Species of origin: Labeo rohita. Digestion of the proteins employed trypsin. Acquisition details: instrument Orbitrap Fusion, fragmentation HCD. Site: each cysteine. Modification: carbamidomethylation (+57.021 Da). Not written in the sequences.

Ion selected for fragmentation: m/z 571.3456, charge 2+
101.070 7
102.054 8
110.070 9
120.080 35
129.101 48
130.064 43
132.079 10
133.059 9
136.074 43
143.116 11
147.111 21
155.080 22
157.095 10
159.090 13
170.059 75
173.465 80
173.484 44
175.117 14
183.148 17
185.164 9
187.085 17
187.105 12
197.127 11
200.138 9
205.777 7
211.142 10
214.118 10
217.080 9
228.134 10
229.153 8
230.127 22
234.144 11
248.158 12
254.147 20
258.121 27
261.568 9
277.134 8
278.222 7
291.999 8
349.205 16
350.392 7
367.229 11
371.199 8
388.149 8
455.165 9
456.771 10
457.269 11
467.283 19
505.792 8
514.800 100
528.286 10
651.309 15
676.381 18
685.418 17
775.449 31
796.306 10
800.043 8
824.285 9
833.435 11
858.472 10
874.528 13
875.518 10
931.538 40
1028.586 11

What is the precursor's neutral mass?
With 1.00728 as the proton mass, (m/z − 1.00728) × 2 = 1140.677 Da.

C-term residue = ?
K, that is, lysine.

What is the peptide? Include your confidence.
LPGVVDVITTK
Chance of being right: 0.99
Alternatives: none found

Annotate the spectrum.
| m/z | ion |
|---|---|
| 147.111 | y1 |
| 248.158 | y2 |
| 349.205 | y3 |
| 676.381 | y6 |
| 775.449 | y7 |
| 931.538 | y9 |
| 1028.586 | y10 |
| 514.800 | y10 2+ |
| 211.142 | b2 |
| 367.229 | b4 |
| 129.101 | y1-H2O |
| 457.269 | y9-H2O 2+ |
| 505.792 | y10-H2O 2+ |
| 183.148 | a2 |
| 254.147 | int. PGV |

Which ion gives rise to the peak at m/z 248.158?
The peak at m/z 248.158 is assigned to y2, which represents the last 2 residues (TK), charge 1+.

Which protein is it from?
Aldehyde oxidase 1-like protein (ROHU_008137, A0A498MB87), residues 408 to 418.